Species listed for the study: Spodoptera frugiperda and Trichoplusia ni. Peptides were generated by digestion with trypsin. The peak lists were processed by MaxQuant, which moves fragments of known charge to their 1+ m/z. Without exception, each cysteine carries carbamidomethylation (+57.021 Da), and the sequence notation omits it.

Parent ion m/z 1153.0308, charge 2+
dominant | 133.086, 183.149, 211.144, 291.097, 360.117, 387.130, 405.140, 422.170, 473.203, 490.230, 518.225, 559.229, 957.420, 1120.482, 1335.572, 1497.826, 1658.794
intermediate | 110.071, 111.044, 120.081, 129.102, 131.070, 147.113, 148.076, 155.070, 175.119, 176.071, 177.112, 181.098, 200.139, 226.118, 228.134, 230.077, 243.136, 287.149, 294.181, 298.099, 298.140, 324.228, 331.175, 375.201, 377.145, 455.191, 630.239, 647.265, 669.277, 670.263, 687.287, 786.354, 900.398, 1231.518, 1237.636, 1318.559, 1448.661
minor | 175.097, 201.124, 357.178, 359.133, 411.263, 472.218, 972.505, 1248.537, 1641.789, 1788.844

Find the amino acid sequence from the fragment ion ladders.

Precursor at m/z 1153.0308 and 2+, hence neutral mass 2304.047 Da.

y series, read from the C-terminus, starting from water plus a proton (19.018):
y1 147.113: +128.095 = K
y3 422.170: +275.057 = a gap that may be C(+57.02) + D (this step gives no order)
y4 559.229: +137.059 = H
y5 687.287: +128.058 = Q
y6 786.354: +99.067 = V
y7 900.398: +114.044 = N
y8 957.420: +57.022 = G
y9 1120.482: +163.062 = Y
y10 1248.537: +128.055 = Q
y11 1335.572: +87.035 = S
y12 1448.661: +113.089 = L/I
y14 1658.794: +210.133 = a gap that may be L/I + P (this step gives no order)
Last y -> MH+ (whole peptide): 646.26 = an open gap

b series, read from the N-terminus, starting from a proton (1.007):
b1 176.071: +175.064 = F with the terminal +27.99
b2 291.097: +115.026 = D
b3 405.140: +114.043 = N
b4 518.225: +113.085 = L/I
b5 647.265: +129.040 = E

Reading, N- to C-terminus: (fo)-FDNLE<gap 210.133>LSQYGNVQH<gap 275.057>K (unresolved stretches are given as masses). L = Leu or Ile.

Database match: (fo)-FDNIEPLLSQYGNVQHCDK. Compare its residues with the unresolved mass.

210.133 Da is PL, whose residues add up to 210.137.
275.057 Da is C(cam)D, whose residues add up to 275.058.
Its calculated mass is 2304.048 Da, and the precursor gives 2304.047.

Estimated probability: 0.85
Peak annotations: {"y1": 147.113, "y3": 422.170, "y4": 559.229, "y5": 687.287, "y6": 786.354, "y7": 900.398, "y8": 957.420, "y9": 1120.482, "y10": 1248.537, "y11": 1335.572, "y12": 1448.661, "y14": 1658.794, "b1": 176.071, "b2": 291.097, "b3": 405.140, "b4": 518.225, "b5": 647.265, "y1-H2O": 129.102, "y5-H2O": 669.277, "y5-NH3": 670.263, "y10-NH3": 1231.518, "b3-H2O": 387.130, "b5-NH3": 630.239, "a1": 148.076, "a3": 377.145, "a4": 490.230, "int. PL-CO": 183.149, "int. NI-CO": 200.139, "int. LS": 201.124, "int. PL": 211.144, "int. NI": 228.134, "int. DN": 230.077, "int. IE": 243.136, "int. PLL": 324.228, "int. NIE": 357.178, "int. PLLS": 411.263, "Imm-H": 110.071, "Imm-F": 120.081}